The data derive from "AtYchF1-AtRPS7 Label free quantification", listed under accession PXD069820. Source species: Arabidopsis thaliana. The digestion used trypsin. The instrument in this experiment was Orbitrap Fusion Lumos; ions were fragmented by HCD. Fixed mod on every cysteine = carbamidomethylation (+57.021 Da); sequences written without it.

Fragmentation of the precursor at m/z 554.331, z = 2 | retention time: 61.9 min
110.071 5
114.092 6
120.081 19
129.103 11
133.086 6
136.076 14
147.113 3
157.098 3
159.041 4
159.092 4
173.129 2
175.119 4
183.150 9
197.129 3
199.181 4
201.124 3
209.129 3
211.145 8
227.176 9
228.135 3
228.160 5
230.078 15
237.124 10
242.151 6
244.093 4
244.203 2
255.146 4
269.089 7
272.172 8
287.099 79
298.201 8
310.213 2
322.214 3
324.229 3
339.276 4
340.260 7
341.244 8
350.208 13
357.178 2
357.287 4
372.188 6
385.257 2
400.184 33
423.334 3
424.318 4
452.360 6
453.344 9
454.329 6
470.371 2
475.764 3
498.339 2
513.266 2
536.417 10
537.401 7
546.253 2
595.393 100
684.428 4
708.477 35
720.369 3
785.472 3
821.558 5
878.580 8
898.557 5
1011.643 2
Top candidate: (carb)-DAGLLPLLPR
Estimated confidence: 85%
Other contenders: none of these - 15%
Mods: carbamylation on the N-terminus; Calculated monoisotopic mass: 1106.6448 Da; Backbone bonds with an ion: 9 of 9; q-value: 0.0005; Precursor neutral mass: 1106.647 Da; Order taken from the database: none
What each peak is: 175.119 [y1], 272.172 [y2], 385.257 [y3], 498.339 [y4], 595.393 [y5], 298.201 [y5^2], 708.477 [y6], 821.558 [y7], 878.580 [y8], 159.041 [b1], 230.078 [b2], 287.099 [b3], 400.184 [b4], 513.266 [b5], 255.146 [y2-NH3], 269.089 [b3-H2O], 372.188 [a4], 183.150 [internal LP-CO], 199.181 [internal LL-CO], 211.145 [internal LP], 227.176 [internal LL], 242.151 [internal AGL], 324.229 [internal LLP]